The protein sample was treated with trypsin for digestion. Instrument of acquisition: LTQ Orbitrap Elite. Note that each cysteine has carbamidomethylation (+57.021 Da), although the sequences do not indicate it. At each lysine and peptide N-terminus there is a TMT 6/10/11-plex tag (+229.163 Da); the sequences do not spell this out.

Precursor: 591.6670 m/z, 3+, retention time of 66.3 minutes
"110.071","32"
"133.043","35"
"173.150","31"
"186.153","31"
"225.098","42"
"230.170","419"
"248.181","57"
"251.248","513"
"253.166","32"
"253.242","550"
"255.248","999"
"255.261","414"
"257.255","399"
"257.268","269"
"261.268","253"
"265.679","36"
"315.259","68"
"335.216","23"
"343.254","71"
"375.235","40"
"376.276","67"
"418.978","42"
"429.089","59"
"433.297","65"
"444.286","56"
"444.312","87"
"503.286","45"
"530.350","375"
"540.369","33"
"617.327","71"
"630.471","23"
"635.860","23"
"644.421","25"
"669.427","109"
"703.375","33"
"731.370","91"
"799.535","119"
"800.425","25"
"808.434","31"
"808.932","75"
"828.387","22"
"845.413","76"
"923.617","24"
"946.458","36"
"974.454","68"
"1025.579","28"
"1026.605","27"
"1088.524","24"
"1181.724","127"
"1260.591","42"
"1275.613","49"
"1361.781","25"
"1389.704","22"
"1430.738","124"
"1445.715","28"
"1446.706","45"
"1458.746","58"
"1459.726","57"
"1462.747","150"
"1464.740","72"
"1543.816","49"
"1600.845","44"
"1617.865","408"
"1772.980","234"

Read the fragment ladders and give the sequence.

For precursor m/z 591.6670 and charge 3+: neutral mass 1771.979 Da.

The y ladder begins at 19.018 (water plus a proton) and is read from the C-terminus:
y1 376.276: +357.258 = K(+229.16)
y2 433.297: +57.021 = G
y3 530.350: +97.053 = P
y5 799.535: +269.185 = a gap, perhaps L/I + R
y 1430.738: +631.203 = residues not identified by this step
Between the last y ion and the whole peptide (MH+): 342.25 = L/I with the terminal +229.16

We read the b series from the N-terminus, starting from a proton (1.007):
b1 343.254: +342.247 = L/I with the terminal +229.16
b2 503.286: +160.032 = C(+57.02)
b3 617.327: +114.041 = N
b4 731.370: +114.043 = N
b5 845.413: +114.043 = N
b6 974.454: +129.041 = E

Sequence with mass gaps: LCNNNE[269.185 Da]PGK. L = Leu or Ile.

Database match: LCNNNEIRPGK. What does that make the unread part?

IR accounts for the 269.185 gap (calc. 269.185).
The whole peptide comes to 1771.977 Da, against 1771.979 measured.

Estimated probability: 0.99
Annotation:
230.170 → cleaved tag
530.350 → y3+
1772.980 → prec+
1430.738 → y10+
799.535 → y5+
669.427 → y4-NH3+
731.370 → b4+
845.413 → b5+
343.254 → b1+
617.327 → b3+
315.259 → a1+
974.454 → b6+
376.276 → y1+
433.297 → y2+
503.286 → b2+
265.679 → y3++
946.458 → a6+
133.043 → C(cam) immonium
703.375 → a4+
635.860 → y9++
335.216 → y4-NH3++
828.387 → b5-NH3+